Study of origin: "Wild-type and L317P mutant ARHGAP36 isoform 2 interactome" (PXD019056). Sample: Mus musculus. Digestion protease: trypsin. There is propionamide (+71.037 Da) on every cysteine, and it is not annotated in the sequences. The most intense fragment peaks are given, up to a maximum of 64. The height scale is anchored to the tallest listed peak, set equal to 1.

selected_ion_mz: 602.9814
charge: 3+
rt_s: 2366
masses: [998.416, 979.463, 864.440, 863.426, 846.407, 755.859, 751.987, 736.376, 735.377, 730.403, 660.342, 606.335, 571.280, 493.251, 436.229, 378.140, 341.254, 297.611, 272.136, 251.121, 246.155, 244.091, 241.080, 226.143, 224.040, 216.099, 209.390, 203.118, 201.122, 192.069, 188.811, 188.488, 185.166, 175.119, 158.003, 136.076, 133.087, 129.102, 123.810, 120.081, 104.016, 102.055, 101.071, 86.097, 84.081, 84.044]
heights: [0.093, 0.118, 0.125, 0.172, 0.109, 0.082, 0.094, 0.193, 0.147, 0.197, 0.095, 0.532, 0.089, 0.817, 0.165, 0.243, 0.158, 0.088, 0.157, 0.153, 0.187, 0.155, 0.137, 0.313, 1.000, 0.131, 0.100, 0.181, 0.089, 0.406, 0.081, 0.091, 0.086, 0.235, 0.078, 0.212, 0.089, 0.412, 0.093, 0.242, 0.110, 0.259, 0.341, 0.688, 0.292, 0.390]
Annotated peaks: 175.119 y1 +R; 436.229 y3 +FN; 493.251 y4 +G; 606.335 y5 +I; 735.377 y6 +E; 341.254 b3 +KVI; 730.403 b7; 272.136 y2-17; 846.407 y7-17; 84.044 immonium E-18; 84.081 immonium K-17; 86.097 immonium L/I; 101.071 immonium Q; 102.055 immonium E; 120.081 immonium F
Candidate sequences:
1. KVISSSQVDQEIGFNR [99%]
PTMs: none
Molecular formula: C77H127N23O27
Bonds covered: 7 of 15
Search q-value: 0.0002
Source protein: E3 ubiquitin-protein ligase Praja-2 (Pja2, Q80U04)
Protein positions: 317-332
Order taken from the database: K1-I3, S4-Q7, V8-Q10, F14-N15